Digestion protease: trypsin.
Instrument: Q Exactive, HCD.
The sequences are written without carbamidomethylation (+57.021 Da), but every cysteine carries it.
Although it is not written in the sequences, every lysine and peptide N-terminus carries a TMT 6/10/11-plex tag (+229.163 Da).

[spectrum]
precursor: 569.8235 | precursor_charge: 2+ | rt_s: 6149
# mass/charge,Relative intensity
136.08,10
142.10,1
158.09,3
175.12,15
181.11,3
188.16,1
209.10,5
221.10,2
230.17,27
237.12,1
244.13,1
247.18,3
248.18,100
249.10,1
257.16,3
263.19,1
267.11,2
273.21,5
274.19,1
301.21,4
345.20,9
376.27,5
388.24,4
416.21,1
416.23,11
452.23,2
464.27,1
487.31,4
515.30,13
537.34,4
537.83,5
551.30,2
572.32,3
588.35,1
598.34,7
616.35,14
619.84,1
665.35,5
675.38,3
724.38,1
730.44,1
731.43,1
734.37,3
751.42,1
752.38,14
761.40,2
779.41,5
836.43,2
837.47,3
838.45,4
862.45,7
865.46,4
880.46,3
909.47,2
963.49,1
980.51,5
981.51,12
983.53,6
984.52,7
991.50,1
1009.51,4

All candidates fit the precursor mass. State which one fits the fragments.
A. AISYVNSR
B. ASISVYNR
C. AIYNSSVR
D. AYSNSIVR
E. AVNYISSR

Best fit: D

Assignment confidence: 99%
Identified fragments:
175.12: y1 +R
274.19: y2 +V
675.38: y6
838.45: y7 +Y
301.21: b1 +A
464.27: b2 +Y
551.30: b3 +S
665.35: b4 +N
752.38: b5 +S
865.46: b6 +I
158.09: y1-NH3
257.16: y2-NH3
734.37: b5-H2O
273.21: a1
724.38: a5
837.47: a6
136.08: Imm-Y
230.17: intact tag